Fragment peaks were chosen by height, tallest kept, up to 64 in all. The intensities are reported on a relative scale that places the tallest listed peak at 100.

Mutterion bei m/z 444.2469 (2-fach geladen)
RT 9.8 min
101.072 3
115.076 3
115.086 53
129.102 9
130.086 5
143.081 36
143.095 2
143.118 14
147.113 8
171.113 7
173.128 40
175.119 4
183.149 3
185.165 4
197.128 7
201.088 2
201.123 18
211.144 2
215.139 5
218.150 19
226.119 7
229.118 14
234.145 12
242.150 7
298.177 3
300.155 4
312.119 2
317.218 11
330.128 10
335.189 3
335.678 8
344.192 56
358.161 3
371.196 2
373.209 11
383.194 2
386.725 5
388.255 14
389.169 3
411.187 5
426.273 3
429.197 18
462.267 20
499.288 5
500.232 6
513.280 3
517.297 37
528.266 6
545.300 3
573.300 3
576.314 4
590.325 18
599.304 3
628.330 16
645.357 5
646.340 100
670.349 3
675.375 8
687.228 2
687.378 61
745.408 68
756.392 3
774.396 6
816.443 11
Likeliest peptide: AAVEEAVAK
Match probability: 0.99
PTMs: none
Molecular formula: C38H66N10O14
Monoisotopic mass: 886.4760 Da
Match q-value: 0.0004
From protein: Efflux transporter, RND family, MFP subunit (Amuc_2029, B2UP68)
Organism: Akkermansia muciniphila
Neutral mass: 886.479 Da
Peak labels: 115.086 -> a2 | 129.102 -> y1-H2O | 130.086 -> y1-NH3 | 143.081 -> b2 | 143.118 -> int AV-CO | 147.113 -> y1 | 171.113 -> int AV | 201.088 -> int EA | 201.123 -> y2-NH3 | 218.150 -> y2 | 229.118 -> int VE | 242.150 -> b3 | 300.155 -> int AVE | 312.119 -> int EEA-H2O | 317.218 -> y3 | 330.128 -> int EEA | 358.161 -> int VEE | 371.196 -> b4 | 373.209 -> y7++ | 388.255 -> y4 | 429.197 -> int AVEE | 499.288 -> y5-H2O | 500.232 -> b5 | 517.297 -> y5 | 628.330 -> y6-H2O | 646.340 -> y6 | 745.408 -> y7 | 816.443 -> y8
Apparently also in the isolation window: TVPQSSIR, charge 2, m/z 444.25; its peaks: 175.119 -> y1 | 298.177 -> b3 | 462.267 -> y4 | 590.325 -> y5 | 687.378 -> y6

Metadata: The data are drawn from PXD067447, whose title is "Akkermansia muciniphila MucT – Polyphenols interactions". The material is from Akkermansia muciniphila ATCC BAA-835. Cleaved with trypsin. Acquisition: HCD on Orbitrap Exploris 480.